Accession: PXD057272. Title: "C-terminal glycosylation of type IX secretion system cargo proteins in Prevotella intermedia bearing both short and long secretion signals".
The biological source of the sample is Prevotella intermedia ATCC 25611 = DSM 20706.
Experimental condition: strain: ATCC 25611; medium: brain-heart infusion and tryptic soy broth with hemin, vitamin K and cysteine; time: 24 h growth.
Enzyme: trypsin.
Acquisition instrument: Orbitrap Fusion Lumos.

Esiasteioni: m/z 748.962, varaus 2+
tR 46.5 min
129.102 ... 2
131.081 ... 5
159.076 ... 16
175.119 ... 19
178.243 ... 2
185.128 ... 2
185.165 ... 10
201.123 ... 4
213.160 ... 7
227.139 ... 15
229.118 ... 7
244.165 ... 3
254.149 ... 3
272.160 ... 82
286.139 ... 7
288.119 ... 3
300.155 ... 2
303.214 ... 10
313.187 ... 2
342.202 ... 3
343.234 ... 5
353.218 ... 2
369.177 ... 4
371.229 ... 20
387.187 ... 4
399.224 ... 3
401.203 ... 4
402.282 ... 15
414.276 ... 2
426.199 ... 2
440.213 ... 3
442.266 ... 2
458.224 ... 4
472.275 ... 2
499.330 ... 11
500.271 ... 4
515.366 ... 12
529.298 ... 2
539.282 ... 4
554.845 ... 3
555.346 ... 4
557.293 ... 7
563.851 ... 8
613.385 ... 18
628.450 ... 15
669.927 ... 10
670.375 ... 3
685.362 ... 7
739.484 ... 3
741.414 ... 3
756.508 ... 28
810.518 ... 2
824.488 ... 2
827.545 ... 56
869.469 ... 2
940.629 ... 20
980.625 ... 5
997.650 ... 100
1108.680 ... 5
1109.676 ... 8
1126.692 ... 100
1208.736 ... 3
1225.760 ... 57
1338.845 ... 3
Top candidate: SAIVEGLAQLIVKR, 0.99
PTMs: none
Chemical formula: C67H121N19O19
Calculated monoisotopic mass: 1495.9086 Da
Intensity explained: 93%
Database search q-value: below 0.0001
Neutral mass: 1495.909 Da
Residues whose order the peaks leave open: S1-A2
Fragment matches: 175.119 -> y(1), 303.214 -> y(2), 402.282 -> y(3), 515.366 -> y(4), 628.450 -> y(5), 756.508 -> y(6), 827.545 -> y(7), 414.276 -> y(7)++, 940.629 -> y(8), 997.650 -> y(9), 499.330 -> y(9)++, 1126.692 -> y(10), 563.851 -> y(10)++, 1225.760 -> y(11), 613.385 -> y(11)++, 1338.845 -> y(12), 669.927 -> y(12)++, 159.076 -> b(2), 272.160 -> b(3), 371.229 -> b(4), 500.271 -> b(5), 557.293 -> b(6), 670.375 -> b(7), 741.414 -> b(8), 869.469 -> b(9), 739.484 -> y(6)-NH3, 810.518 -> y(7)-NH3, 980.625 -> y(9)-NH3, 1108.680 -> y(10)-H2O, 1109.676 -> y(10)-NH3, 554.845 -> y(10)-H2O++, 1208.736 -> y(11)-NH3, 254.149 -> b(3)-H2O, 353.218 -> b(4)-H2O, 539.282 -> b(6)-H2O, 131.081 -> a(2), 244.165 -> a(3), 343.234 -> a(4), 472.275 -> a(5), 529.298 -> a(6), 185.128 -> internal AI, 185.165 -> internal IV-CO, 201.123 -> internal VE-CO, 213.160 -> internal IV, 229.118 -> internal VE, 286.139 -> internal VEG, 300.155 -> internal EGL, 313.187 -> internal LAQ, 342.202 -> internal IVE, 399.224 -> internal IVEG